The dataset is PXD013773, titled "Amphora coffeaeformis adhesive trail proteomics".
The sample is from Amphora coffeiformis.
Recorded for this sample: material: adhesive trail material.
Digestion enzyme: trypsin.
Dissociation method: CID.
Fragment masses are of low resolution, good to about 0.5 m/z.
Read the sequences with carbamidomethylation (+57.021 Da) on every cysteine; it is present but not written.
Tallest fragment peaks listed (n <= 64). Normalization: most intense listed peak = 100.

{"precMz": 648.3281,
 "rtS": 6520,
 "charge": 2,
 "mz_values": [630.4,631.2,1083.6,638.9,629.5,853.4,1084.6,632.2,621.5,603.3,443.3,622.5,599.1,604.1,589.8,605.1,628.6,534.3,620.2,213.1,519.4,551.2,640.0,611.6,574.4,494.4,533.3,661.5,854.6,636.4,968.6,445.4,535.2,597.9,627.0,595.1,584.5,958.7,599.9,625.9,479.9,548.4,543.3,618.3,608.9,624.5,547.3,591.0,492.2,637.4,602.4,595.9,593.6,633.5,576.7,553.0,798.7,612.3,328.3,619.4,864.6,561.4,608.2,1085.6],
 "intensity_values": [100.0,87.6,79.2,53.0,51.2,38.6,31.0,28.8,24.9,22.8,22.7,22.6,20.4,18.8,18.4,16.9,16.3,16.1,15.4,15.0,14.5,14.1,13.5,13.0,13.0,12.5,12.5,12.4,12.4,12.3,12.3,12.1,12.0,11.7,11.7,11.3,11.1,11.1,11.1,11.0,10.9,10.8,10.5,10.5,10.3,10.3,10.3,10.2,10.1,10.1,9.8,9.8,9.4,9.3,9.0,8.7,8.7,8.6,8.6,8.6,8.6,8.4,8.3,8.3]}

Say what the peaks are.
y4 494.4 | y7 +PDF 853.4 | y8 +D 968.6 | y9 +D 1083.6 | b2 +VL 213.1 | b3 +D 328.3 | b4 +D 443.3 | prec-H2O(2+) 638.9 | y7 iso1 854.6 | y9 iso1 1084.6

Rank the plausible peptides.
VLDDPDFSFIK (confident, 98%)

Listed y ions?
y4, y7, y8 and y9.